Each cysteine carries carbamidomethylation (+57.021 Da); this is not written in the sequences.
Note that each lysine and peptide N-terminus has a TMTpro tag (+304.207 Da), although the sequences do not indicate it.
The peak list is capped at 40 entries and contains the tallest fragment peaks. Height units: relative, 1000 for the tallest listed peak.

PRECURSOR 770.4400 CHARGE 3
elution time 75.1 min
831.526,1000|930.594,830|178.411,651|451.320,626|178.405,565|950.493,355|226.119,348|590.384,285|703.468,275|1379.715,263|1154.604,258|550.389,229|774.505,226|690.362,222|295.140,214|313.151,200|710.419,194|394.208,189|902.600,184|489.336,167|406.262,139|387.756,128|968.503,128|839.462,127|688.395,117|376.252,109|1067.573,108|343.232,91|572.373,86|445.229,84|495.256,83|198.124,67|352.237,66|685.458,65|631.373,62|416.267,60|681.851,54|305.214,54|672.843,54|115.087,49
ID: AITIAGVPQSVT[+27.9949]ECVK (confidence 0.90)
Modified residues: formylation on T12
Formula: C89[13C]14H175N21[15N]4O31S
Monoisotopic mass: 2308.2958 Da
Intensity explained: 74%
Bonds covered: 14 of 15
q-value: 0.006
Order not fixed by the main ion series: P8-Q9
Ion assignments: b6 at 831.53, b7 at 930.59, y1 at 451.32, y5-H2O at 950.49, int PQ at 226.12, b3 at 590.38, b4 at 703.47, y9 at 1379.72, y7 at 1154.60, y2 at 550.39, b5 at 774.51, y9²⁺ at 690.36, int PQS-H2O at 295.14, int PQS at 313.15, y3 at 710.42, a7 at 902.60, b2 at 489.34, y5 at 968.50, y4 at 839.46, b1 at 376.25, y6 at 1067.57, b3-H2O at 572.37, int PQ-CO at 198.12, b4-H2O at 685.46, y9-NH3²⁺ at 681.85, intact tag at 305.21

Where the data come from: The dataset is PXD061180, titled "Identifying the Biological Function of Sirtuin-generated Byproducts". The sample derives from Homo sapiens. The sample: strain: HCT116; material: cell lysate; extract: soluble fraction after 48-58 °C heat gradient; multiplexed treatments: water control, O-acetyl-ADP-ribose, ADP-ribose, nicotinamide, NAD, AMP (1 mM each). The enzyme used for digestion was trypsin. Spectra were recorded on Orbitrap Fusion Lumos using HCD fragmentation.